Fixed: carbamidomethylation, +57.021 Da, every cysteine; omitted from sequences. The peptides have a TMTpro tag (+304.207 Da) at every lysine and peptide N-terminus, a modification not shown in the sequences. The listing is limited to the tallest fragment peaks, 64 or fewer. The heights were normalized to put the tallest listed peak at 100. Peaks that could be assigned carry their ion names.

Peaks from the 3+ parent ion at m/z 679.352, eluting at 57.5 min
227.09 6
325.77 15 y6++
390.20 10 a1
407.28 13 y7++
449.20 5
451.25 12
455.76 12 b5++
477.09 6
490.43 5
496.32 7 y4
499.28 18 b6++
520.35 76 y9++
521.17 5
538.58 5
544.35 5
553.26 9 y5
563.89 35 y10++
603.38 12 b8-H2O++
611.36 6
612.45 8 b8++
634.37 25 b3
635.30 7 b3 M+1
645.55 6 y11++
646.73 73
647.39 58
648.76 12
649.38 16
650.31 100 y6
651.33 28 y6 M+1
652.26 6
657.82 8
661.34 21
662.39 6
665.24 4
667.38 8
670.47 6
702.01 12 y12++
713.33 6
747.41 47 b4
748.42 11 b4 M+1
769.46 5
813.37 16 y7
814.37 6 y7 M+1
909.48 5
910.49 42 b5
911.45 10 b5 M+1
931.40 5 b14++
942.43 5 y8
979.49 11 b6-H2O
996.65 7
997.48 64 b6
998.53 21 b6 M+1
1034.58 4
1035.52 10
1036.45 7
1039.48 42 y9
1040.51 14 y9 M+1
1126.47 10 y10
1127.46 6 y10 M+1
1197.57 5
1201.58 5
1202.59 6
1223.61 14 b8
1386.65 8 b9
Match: LTDLYSPEYPGPSHR
Confidence in the match: secure
Calculated monoisotopic mass: 2035.0335 Da
Cleavages seen: 10 of 14
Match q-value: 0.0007
Protein match: Septin-7 (SEPTIN7, Q16181)
Precursor neutral mass: 2035.034 Da
Peptide ends: one end was not made by the enzyme
Order not fixed by the main ion series: L1-D3, P12-H14

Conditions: The biological material was derived from Homo sapiens. Sample conditions: material: retina (macular punch inferior to fovea); mixed in multiplex: post-mortem interval 12 h and 18 h, 7 donors; fraction: high pH fraction 23% acetonitrile. The digesting enzyme was trypsin. How were the spectra acquired? On Orbitrap Eclipse, using CID. Fragment tolerance: 0.5 m/z.